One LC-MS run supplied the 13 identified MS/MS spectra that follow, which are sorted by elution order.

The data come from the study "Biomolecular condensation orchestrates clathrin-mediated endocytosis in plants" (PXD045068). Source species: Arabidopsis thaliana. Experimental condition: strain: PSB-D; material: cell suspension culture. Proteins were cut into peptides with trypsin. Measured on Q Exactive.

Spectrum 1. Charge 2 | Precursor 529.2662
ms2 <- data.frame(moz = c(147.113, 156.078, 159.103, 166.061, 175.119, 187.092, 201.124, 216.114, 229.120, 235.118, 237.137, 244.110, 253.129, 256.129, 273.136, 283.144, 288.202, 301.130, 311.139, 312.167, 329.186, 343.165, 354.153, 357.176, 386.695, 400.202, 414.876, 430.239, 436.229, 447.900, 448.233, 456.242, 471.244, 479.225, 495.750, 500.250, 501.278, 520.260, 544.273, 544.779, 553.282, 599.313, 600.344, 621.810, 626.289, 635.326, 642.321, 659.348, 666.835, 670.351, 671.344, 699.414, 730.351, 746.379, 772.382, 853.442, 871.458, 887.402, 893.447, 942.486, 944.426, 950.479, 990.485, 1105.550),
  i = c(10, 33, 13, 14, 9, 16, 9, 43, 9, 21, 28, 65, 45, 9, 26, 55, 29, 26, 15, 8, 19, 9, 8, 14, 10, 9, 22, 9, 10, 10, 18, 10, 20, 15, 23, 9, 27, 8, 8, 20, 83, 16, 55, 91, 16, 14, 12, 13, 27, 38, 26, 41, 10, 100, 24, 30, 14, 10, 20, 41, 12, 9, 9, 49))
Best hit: YFSQQDLR via the M+1 peak, probability 0.90
Identified fragments:
175.119,y1+
283.144,a2+
288.202,y2+
311.139,b2+
642.321,y5-NH3+
659.348,y5+
746.379,y6+
893.447,y7+

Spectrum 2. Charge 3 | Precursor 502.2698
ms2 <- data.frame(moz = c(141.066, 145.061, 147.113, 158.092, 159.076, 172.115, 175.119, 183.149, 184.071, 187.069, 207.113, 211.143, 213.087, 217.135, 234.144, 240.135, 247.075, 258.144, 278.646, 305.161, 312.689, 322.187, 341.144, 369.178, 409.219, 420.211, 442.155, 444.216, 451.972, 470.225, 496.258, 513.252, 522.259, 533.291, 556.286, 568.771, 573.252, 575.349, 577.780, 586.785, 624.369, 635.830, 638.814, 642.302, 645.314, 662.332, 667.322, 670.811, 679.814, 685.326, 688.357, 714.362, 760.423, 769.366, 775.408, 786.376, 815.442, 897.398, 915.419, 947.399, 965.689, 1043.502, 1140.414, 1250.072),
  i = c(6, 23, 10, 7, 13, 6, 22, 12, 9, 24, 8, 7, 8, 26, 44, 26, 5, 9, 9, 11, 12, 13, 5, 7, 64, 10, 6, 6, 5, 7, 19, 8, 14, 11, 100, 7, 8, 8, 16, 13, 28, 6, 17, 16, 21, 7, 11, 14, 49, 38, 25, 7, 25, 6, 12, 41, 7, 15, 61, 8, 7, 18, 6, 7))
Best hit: KVDELEKEIADSK via the M+1 peak, probability 0.99
Identified fragments:
147.113,y1+
211.143,b2-NH3+
234.144,y2+
258.144,y5-H2O++
420.211,y4+
496.258,p-NH3+++
533.291,y5+
635.830,b11++
638.814,y11++
645.314,y6-NH3+
662.332,y6+
688.357,y12++
714.362,b6+

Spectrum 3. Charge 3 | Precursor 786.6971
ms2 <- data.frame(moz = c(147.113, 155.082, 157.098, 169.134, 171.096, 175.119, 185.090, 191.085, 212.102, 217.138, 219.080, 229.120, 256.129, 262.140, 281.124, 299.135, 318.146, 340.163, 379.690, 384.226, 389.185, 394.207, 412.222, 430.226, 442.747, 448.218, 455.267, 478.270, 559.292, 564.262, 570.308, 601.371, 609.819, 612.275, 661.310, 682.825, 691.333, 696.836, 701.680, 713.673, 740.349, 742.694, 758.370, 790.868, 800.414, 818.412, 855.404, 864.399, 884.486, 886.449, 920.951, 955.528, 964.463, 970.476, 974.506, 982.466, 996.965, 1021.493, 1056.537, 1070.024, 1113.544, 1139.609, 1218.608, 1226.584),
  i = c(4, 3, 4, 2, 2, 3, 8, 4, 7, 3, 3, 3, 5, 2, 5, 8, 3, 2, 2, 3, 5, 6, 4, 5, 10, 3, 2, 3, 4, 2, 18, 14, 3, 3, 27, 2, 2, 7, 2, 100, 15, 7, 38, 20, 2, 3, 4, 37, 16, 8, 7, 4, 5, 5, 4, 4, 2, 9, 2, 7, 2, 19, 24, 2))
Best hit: MSPGGSIFTSAPNQSHPPGSASDK via the M+1 peak, probability 0.99
Identified fragments:
147.113,y1+
191.085,a2+
212.102,internal PGG
219.080,b2+
256.129,internal SAP
262.140,y2+
299.135,internal SPGG
340.163,internal PNQ
379.690,y8++
412.222,internal PGGSI
448.218,y9++
559.292,internal PGGSIF
564.262,y6+
612.275,b7-H2O+
661.310,y7+
696.836,y14++
713.673,y22+++
740.349,y15++
758.370,y8+
790.868,y16++
855.404,y17-H2O++
864.399,y17++
920.951,y18++
964.463,y19++
982.466,y10+
1021.493,y21++
1070.024,y22++
1113.544,y23++

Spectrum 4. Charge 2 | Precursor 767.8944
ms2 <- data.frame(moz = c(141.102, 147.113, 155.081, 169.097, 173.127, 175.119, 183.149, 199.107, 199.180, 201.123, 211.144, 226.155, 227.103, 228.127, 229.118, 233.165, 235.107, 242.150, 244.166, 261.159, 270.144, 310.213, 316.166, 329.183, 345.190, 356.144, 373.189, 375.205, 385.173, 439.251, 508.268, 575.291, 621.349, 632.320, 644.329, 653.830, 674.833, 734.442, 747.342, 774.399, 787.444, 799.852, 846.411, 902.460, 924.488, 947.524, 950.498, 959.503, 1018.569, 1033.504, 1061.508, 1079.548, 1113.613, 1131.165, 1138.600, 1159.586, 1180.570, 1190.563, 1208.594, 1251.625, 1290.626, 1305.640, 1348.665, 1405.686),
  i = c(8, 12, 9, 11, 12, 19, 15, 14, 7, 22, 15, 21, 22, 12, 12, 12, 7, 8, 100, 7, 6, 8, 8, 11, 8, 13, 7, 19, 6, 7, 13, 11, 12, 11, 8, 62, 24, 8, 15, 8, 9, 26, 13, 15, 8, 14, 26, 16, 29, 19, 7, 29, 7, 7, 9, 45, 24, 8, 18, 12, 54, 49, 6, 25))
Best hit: KGPAFMDVLAEMPK via the M+1 peak, probability 0.99
Identified fragments:
147.113,y1+
155.081,internal GP
169.097,b2-NH3+
226.155,y2-H2O+
244.166,y2+
316.166,internal PAF
373.189,internal GPAF
375.205,y3+
575.291,y5+
632.320,b6+
674.833,y12++
747.342,b7+
787.444,y7+
846.411,b8+
902.460,y8+
959.503,b9+
1033.504,y9+
1159.586,b11+
1180.570,y10+
1251.625,y11+
1290.626,b12+
1348.665,y12+
1405.686,y13+

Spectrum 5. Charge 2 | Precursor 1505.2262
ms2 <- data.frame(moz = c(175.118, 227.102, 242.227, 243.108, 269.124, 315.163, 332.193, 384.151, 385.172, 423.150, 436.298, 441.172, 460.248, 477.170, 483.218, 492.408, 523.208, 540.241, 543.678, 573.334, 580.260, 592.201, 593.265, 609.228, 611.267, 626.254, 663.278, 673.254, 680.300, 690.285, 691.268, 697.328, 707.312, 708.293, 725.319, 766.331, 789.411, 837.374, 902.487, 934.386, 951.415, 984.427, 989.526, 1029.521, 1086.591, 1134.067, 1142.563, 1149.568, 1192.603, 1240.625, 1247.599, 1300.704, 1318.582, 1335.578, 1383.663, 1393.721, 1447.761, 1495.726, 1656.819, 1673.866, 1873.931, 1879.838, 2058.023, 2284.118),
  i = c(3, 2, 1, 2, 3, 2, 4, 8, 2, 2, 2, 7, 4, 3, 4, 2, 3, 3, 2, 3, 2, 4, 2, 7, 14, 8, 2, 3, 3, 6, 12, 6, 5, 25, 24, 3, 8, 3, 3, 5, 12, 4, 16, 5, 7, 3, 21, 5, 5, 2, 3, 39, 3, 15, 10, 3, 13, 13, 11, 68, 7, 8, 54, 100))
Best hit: NAGPGNDVPEPSAEPEFPTLSLSEIQNAK via the M+1 peak, probability 0.99
Identified fragments:
227.102,internal PE
243.108,b3+
269.124,internal PGN
315.163,y3-NH3+
332.193,y3+
384.151,internal PGND
385.172,internal EPSA
460.248,y4+
483.218,internal PGNDV
573.334,y5+
609.228,b7-NH3+
611.267,internal PEPSAE
626.254,b7+
697.328,a8+
707.312,b8-H2O+
708.293,b8-NH3+
725.319,b8+
789.411,y7+
902.487,y8+
934.386,b10-NH3+
951.415,b10+
989.526,y9+
1029.521,y19++
1134.067,y21-NH3++
1142.563,y21++
1240.625,y23-H2O++
1300.704,y12+
1335.578,b14+
1383.663,y26++
1447.761,y13+
1495.726,p-H2O++
1656.819,y15-NH3+
1673.866,y15+
1873.931,y17+
2058.023,y19+
2284.118,y21+

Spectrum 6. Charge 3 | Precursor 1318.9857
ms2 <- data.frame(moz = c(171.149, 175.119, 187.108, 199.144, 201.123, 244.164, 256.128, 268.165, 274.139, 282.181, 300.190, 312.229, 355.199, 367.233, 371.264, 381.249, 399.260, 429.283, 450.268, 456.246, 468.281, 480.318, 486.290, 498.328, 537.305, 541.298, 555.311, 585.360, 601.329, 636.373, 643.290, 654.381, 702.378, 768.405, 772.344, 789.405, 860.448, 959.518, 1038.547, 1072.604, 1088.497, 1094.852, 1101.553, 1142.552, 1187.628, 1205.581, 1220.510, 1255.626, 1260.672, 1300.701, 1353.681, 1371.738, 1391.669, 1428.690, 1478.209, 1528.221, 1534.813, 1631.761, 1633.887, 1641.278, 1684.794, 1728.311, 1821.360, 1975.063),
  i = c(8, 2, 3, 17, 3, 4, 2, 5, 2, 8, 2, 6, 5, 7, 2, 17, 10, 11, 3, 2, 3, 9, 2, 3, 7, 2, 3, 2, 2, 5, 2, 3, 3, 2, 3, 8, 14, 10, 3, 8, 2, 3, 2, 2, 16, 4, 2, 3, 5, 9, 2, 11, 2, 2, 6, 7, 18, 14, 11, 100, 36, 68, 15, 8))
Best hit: VVLSVSSPETTVDEVEFEENEVYAIDIVASTGDGKPK via the M+2 peak, probability 0.99
Identified fragments:
171.149,a2+
187.108,internal SV
199.144,b2+
201.123,internal LS
244.164,y2+
256.128,internal SVS-H2O
274.139,internal SVS
282.181,internal VLS-H2O
300.190,internal VLS
312.229,b3+
371.264,a4+
381.249,b4-H2O+
399.260,b4+
429.283,y4+
480.318,b5-H2O+
498.328,b5+
585.360,b6+
601.329,y6+
643.290,internal PETTVD
654.381,b7-H2O+
702.378,y7+
789.405,y8+
860.448,y9+
959.518,y10+
1072.604,y11+
1187.628,y12+
1255.626,y23++
1300.701,y13+
1371.738,y14+
1528.221,y28++
1534.813,y15+
1633.887,y16+
1641.278,y30++
1684.794,y31++
1728.311,y32++
1821.360,y34++

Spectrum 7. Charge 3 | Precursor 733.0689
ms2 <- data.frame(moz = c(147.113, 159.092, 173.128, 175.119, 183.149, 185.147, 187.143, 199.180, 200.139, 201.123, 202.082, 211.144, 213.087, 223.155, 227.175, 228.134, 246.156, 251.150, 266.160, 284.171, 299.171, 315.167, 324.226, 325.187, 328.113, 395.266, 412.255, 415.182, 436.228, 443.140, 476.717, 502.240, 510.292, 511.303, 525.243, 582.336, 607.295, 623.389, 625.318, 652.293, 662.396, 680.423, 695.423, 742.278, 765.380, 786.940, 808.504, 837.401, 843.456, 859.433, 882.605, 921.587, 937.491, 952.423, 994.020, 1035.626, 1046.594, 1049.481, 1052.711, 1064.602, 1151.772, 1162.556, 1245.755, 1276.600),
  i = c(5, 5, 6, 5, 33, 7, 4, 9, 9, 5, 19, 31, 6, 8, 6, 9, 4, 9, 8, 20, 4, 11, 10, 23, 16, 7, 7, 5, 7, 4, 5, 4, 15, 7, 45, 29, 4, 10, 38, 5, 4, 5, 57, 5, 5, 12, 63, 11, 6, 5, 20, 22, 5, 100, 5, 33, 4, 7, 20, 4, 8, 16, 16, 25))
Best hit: PLLADDPDDPLNIIIANIHK, probability 0.99
Identified fragments:
147.113,y1+
183.149,a2+
199.180,internal LL-CO
200.139,internal LN-CO
211.144,b2+
213.087,internal DP
223.155,internal IH-CO
227.175,internal LL
228.134,internal LN
251.150,internal IH
266.160,y2-H2O+
284.171,y2+
299.171,internal IAN
324.226,b3+
325.187,internal PLN
328.113,internal DDP
395.266,b4+
412.255,internal IIAN
415.182,internal LADD
436.228,internal ANIH
443.140,internal DDPD
510.292,b5+
511.303,y4+
582.336,y5+
623.389,y11++
625.318,b6+
652.293,internal PDDPLN
695.423,y6+
786.940,y14++
808.504,y7+
837.401,b8+
921.587,y8+
937.491,y17++
952.423,b9+
994.020,y18++
1035.626,y9+
1049.481,b10+
1162.556,b11+
1245.755,y11+
1276.600,b12+

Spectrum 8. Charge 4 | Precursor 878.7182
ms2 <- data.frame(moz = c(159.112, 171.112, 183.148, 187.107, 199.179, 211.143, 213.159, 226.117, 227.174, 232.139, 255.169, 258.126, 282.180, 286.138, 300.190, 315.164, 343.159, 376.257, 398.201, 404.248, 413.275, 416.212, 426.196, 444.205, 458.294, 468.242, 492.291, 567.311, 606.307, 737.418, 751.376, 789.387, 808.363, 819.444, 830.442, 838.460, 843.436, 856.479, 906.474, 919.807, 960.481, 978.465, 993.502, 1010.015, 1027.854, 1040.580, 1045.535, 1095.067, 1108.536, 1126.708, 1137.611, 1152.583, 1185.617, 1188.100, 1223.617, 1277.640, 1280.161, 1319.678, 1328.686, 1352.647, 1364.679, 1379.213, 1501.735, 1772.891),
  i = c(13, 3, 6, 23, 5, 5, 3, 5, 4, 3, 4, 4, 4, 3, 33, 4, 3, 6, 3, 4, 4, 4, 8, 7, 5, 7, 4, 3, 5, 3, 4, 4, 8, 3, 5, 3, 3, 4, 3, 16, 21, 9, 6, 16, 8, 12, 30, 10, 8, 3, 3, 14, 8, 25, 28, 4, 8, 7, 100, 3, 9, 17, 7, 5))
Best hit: SVLLGN(deam)GLTPLAADVAVFSALHSSVLGLSDSDKEK, probability 0.90
Identified fragments:
159.112,a2+
171.112,internal LG
183.148,internal PL-CO
187.107,b2+
199.179,internal LL-CO
211.143,internal PL
213.159,internal VL
227.174,internal LL
282.180,b3-H2O+
286.138,internal LGN(deam)
300.190,b3+
343.159,internal LGN(deam)G
404.248,y3+
413.275,b4+
468.242,internal PLAAD
567.311,b6-H2O+
606.307,y5+
737.418,b8-H2O+
751.376,y14++
808.363,y7+
838.460,b9-H2O+
843.436,y16++
856.479,b9+
919.807,y27+++
960.481,y18++
978.465,y9+
1010.015,y19++
1045.535,y20++
1095.067,y21++
1152.583,y22++
1188.100,y23++
1223.617,y24++
1277.640,y12+
1280.161,y25++
1319.678,y26-H2O++
1328.686,y26++
1364.679,y13+
1379.213,y27++
1501.735,y14+
1772.891,y17+

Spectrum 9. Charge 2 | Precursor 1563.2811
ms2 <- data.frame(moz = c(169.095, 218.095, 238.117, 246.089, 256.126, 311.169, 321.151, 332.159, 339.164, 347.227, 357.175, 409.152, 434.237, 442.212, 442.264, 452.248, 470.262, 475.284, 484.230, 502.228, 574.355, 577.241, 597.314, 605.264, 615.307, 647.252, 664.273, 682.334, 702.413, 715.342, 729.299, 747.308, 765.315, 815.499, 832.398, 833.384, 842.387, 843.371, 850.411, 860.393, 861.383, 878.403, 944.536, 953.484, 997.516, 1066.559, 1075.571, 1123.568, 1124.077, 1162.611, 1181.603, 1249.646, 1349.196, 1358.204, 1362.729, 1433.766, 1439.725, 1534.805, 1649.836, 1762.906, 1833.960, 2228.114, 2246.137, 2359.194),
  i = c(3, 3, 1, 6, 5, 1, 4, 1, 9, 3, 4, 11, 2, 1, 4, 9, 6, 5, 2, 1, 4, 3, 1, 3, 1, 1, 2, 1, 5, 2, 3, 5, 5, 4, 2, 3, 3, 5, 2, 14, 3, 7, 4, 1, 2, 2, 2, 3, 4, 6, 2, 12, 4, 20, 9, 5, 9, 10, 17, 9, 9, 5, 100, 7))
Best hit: NMYPASTIPDLSAIDTALSSMELQVQSIK via the M+2 peak, probability 0.99
Identified fragments:
169.095,internal PA
218.095,a2+
238.117,internal PAS-H2O
246.089,b2+
256.126,internal PAS
332.159,internal YPA
347.227,y3+
357.175,internal PAST
409.152,b3+
470.262,internal ELQV
475.284,y4+
502.228,internal MELQ
574.355,y5+
577.241,b5+
647.252,b6-NH3+
664.273,b6+
702.413,y6+
747.308,b7-H2O+
765.315,b7+
815.499,y7+
850.411,a8+
860.393,b8-H2O+
861.383,b8-NH3+
878.403,b8+
944.536,y8+
1066.559,y20-NH3++
1075.571,y9+
1123.568,y21++
1124.077,y21++ M+1
1162.611,y10+
1249.646,y11+
1349.196,y26-H2O++
1358.204,y26++
1362.729,y12+
1433.766,y13+
1439.725,y27++
1534.805,y14+
1649.836,y15+
1762.906,y16+
1833.960,y17+
2228.114,y21-H2O+
2246.137,y21+
2359.194,y22+

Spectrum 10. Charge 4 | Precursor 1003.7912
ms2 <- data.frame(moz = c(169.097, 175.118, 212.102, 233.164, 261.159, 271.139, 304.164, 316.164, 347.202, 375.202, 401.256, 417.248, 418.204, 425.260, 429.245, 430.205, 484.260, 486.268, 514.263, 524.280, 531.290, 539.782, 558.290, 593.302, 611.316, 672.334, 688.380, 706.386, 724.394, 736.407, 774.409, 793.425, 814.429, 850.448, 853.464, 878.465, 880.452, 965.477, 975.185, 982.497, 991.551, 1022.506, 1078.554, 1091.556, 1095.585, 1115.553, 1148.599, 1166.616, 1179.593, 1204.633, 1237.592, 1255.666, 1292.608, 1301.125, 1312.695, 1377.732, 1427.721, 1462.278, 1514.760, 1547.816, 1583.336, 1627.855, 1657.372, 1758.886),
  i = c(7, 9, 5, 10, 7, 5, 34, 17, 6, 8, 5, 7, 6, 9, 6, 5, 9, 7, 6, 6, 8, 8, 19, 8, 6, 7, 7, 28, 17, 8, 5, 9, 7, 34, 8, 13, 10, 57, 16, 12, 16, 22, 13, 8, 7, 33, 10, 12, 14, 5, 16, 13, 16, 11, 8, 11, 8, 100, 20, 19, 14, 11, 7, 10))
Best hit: GVFINPAFIEPFGLTLIEAGAHGLPTVATIN(deam)GGPVDIHR, probability 0.90
Identified fragments:
175.118,y1+
212.102,internal GGP
304.164,b3+
316.164,internal PAF
375.202,internal FIN
417.248,b4+
425.260,y3+
429.245,internal PAFI
430.205,internal NPAF
484.260,y14+++
514.263,b5-NH3+
531.290,b5+
539.782,y10++
558.290,internal PAFIE
611.316,b6-NH3+
736.407,y6+
774.409,y15++
793.425,y7+
850.448,y8+
965.477,y9+
1078.554,y10+
1148.599,y23++
1255.666,y25++
1547.816,y15+
1657.372,y32++

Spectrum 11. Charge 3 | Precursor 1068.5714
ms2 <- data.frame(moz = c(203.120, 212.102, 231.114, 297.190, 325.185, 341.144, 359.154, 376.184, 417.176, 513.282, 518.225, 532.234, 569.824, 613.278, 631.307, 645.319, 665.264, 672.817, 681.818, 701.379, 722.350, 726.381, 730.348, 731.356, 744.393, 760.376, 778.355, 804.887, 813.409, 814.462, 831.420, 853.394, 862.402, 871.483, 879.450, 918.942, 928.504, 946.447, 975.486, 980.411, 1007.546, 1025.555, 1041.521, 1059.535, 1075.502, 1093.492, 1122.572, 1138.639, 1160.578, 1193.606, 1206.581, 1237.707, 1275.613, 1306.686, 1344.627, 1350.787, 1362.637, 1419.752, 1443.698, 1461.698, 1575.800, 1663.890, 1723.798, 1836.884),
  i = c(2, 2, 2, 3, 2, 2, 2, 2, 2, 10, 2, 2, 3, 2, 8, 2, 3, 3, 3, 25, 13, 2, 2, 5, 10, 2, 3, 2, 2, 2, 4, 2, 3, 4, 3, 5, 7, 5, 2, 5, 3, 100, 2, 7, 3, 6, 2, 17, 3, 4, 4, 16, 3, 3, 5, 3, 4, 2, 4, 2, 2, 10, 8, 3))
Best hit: MVADTLLSDITDSVFDLIVLP(ox)GGLPGGETLK via the M+1 peak, probability 0.99
Identified fragments:
203.120,a2+
212.102,internal PGG
231.114,b2+
325.185,internal GGLP
341.144,internal PGGE
376.184,internal FDL
417.176,b4+
518.225,b5+
631.307,b6+
701.379,y7+
726.381,b7-H2O+
744.393,b7+
813.409,b8-H2O+
814.462,y8+
831.420,b8+
871.483,y9+
928.504,y10+
946.447,b9+
1041.521,b10-H2O+
1059.535,b10+
1160.578,b11+
1275.613,b12+
1344.627,b13-H2O+
1362.637,b13+
1443.698,b14-H2O+
1461.698,b14+
1723.798,b16+
1836.884,b17+

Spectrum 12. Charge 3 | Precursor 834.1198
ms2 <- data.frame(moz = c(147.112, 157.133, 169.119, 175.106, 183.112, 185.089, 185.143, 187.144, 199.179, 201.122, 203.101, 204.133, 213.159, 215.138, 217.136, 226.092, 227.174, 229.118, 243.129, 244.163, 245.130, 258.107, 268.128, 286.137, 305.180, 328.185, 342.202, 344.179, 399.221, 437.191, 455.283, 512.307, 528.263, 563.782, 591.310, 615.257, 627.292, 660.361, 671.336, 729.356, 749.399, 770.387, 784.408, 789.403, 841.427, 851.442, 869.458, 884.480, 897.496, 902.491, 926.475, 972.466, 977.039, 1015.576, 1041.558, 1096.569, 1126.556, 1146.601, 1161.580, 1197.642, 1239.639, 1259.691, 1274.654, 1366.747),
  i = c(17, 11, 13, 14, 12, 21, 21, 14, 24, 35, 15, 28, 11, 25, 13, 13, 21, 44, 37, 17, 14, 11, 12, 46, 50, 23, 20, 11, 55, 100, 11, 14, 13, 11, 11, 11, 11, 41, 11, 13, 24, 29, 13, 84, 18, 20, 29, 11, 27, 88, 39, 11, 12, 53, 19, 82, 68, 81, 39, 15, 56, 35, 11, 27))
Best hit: IDVAIEEVQELIMLLENQITGK via the M+2 peak, probability 0.99
Identified fragments:
147.112,y1+
187.144,internal IT-CO
199.179,internal LI-CO
201.122,a2+
204.133,y2+
215.138,internal IT
217.136,internal IM-CO
227.174,internal LI
229.118,b2+
245.130,internal IM
258.107,internal QE
286.137,internal DVA
305.180,y3+
328.185,b3+
399.221,b4+
512.307,b5+
660.361,y6+
770.387,b7+
789.403,y7+
851.442,b8-H2O+
869.458,b8+
884.480,y8-H2O+
902.491,y8+
1015.576,y9+
1041.558,y18-H2O++
1126.556,b10+
1146.601,y10+
1239.639,b11+
1259.691,y11+

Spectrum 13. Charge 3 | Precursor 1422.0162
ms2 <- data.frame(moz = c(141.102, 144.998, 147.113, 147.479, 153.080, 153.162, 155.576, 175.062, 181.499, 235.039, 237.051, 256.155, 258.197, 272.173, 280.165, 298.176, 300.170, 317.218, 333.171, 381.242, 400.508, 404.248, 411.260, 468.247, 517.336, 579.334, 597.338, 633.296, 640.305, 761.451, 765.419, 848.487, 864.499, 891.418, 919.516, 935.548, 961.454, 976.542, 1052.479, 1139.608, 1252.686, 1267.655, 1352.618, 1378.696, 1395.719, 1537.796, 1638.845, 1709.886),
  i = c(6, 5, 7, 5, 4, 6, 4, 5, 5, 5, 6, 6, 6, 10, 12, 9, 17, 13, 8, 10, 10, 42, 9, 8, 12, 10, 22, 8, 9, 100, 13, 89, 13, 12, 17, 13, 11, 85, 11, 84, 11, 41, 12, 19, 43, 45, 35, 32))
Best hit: LWPSLPAVAEYTGTYMYEGSGFMATAAQQYGASPFLSGLK via the M+3 peak, probability 0.90
Identified fragments:
147.113,y1+
272.173,a2+
280.165,internal PSL-H2O
298.176,internal PSL
300.170,b2+
317.218,y3+
404.248,y4+
468.247,internal PAVAE
517.336,y5+
579.334,b5-H2O+
597.338,b5+
761.451,y7+
765.419,b7+
848.487,y8+
864.499,b8+
919.516,y9+
935.548,b9+
976.542,y10+
1139.608,y11+
1267.655,y12+
1378.696,y13-NH3+
1395.719,y13+
1537.796,y15+
1638.845,y16+
1709.886,y17+